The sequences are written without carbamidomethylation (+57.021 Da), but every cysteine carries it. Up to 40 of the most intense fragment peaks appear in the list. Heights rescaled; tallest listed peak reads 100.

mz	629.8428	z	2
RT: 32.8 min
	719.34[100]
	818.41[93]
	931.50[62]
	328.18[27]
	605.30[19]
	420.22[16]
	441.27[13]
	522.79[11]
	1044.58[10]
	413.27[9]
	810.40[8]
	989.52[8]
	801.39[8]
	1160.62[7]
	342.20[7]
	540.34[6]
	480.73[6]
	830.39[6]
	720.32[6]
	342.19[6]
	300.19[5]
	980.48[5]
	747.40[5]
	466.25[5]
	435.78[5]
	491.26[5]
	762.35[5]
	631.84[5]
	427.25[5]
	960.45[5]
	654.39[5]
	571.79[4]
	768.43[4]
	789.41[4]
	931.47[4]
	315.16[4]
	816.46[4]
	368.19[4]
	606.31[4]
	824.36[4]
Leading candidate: VDILVNNAGTSR (high, 99%)
PTMs: none
Molecular formula: C52H91N17O19
Theoretical neutral mass: 1257.6677 Da
Error: +2.6 ppm
Intensity explained: 77%
Backbone bonds with an ion: 7 of 11
Organism: Candidatus Lokiarchaeum
Observed mass: 1257.671 Da
Residues whose order the peaks leave open: V1-D2, G9-R12
Matched peaks: a3 300.19, b3 328.18, internal DIL 342.20, y4 420.22, b4 441.27, y9²⁺ 466.25, y5 491.26, y10²⁺ 522.79, b5 540.34, y11-NH3²⁺ 571.79, y6 605.30, b6 654.39, y7 719.34, b7 768.43, y8-NH3 801.39, y8 818.41, y9 931.50, y10 1044.58

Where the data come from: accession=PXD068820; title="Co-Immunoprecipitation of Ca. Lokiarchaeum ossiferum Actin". The sample derives from Candidatus Lokiarchaeum ossiferum. Sample conditions: material: formaldehyde-crosslinked cell lysate; treatment: anti-Lokiactin antibody pull-down; extract: immunoprecipitation, on-bead digest. The digestion used trypsin. Mass spectrometer: timsTOF HT.